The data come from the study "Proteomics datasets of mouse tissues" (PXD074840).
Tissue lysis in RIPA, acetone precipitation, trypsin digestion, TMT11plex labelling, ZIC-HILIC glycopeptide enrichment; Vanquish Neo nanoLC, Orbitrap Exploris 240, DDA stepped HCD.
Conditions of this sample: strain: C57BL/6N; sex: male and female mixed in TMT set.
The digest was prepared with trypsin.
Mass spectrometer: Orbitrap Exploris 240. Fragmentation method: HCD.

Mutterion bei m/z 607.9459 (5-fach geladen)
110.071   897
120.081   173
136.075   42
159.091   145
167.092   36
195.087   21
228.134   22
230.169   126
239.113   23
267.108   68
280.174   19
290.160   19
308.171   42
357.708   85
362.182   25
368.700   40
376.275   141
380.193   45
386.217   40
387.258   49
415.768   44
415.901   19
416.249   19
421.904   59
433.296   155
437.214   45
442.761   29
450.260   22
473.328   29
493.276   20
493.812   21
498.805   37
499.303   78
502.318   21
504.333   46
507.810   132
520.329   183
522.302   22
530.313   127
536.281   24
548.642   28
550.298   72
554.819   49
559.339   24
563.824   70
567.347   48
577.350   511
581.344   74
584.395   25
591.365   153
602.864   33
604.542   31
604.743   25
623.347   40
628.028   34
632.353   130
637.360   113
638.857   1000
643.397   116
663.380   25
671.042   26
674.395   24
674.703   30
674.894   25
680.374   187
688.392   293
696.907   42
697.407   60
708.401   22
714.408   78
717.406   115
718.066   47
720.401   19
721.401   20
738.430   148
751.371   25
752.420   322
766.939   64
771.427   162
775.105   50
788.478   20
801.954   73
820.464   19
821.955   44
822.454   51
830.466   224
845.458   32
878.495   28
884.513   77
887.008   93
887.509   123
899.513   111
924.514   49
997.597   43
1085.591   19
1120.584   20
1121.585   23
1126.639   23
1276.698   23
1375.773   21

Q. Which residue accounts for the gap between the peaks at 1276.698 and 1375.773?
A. The separation is 99.075, consistent with valine (V) at residue mass 99.068.

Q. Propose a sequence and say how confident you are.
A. (+229.16)-WK(+229.16)GPSFDVQVGLHELLGHGSGK(+229.16), almost certain

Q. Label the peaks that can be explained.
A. 110.071 imm H, 120.081 imm F, 159.091 imm W, 167.092 GH-CO internal, 195.087 GH internal, 228.134 VQ internal, 230.169 whole tag, 239.113 HE-CO internal, 267.108 HE internal, 280.174 y4-H2O++, 308.171 GLH internal, 357.708 y5++, 362.182 LHE-H2O internal, 376.275 y1+, 380.193 LHE internal, 386.217 y6++, 387.258 b2++, 415.768 b3++, 416.249 b1+, 421.904 y10+++, 433.296 y2+, 437.214 GLHE internal, 442.761 y7++, 493.276 LHEL internal, 498.805 b5-H2O++, 499.303 y8++, 502.318 y3-H2O+, 507.810 b5++, 520.329 y3+, 554.819 y9-H2O++, 559.339 y4-H2O+, 563.824 y9++, 577.350 y4+, 581.344 b6++, 604.542 prec-NH3^5, 604.743 prec-NH3^5 isotope, 623.347 y10-H2O++, 632.353 y10++, 637.360 b13+++, 638.857 b7++, 674.703 y17+++, 680.374 b14+++, 688.392 b8++, 708.401 y12-H2O++, 714.408 y5+, 717.406 y12++, 718.066 b15+++, 752.420 b9++, 766.939 y13++, 771.427 y6+, 801.954 b10++, 820.464 b18+++, 821.955 b11-NH3++, 822.454 y14-NH3++, 830.466 b11++, 878.495 b12-NH3++, 884.513 y7+, 887.008 b12++, 887.509 b12++ isotope, 997.597 y8+, 1126.639 y9+, 1276.698 b7+, 1375.773 b8+

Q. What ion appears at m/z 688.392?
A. The peak at m/z 688.392 is assigned to b8++, which represents the first 8 residues (WKGPSFDV), charge 2+.